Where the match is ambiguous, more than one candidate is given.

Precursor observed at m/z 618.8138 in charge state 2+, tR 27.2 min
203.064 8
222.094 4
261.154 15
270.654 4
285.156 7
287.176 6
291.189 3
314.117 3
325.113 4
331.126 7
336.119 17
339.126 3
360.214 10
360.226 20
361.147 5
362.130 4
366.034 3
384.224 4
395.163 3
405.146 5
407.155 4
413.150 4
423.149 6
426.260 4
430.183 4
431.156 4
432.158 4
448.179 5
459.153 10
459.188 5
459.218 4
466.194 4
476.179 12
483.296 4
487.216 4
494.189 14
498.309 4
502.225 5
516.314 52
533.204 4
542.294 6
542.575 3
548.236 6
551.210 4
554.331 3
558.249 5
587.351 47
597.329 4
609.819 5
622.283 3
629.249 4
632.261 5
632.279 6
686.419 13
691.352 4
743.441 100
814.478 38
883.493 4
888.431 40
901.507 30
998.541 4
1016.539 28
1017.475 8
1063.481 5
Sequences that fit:
- GYDSAGVAGVVGGK: confident
Mass error: -1.3 ppm
Bond coverage: 9 of 13
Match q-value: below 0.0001
Species: Caulobacter vibrioides
Precursor neutral mass: 1235.613 Da
Order not shown by the fragments: G1-Y2, G9-V10, G12-K14
Marked peaks:
y9 743.441
y6 516.314
y7 587.351
y10 814.478
y11 901.507
y12 1016.539
y4 360.226
b3 336.119
y3 261.154
b5 494.189
y8 686.419
b5-H2O 476.179
internal-DS 203.064
internal-DSAG 331.126
internal-GVAG 285.156
b4 423.149
b7-H2O 632.261
b6-H2O 533.204
y11-H2O 883.493
b6 551.210
a5 466.194

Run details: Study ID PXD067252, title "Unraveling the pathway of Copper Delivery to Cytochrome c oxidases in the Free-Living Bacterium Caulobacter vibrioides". The sample comes from Caulobacter vibrioides NA1000. Sample details: strain: NA1000; material: whole cells. The protease here was trypsin. Instrument = timsTOF Pro.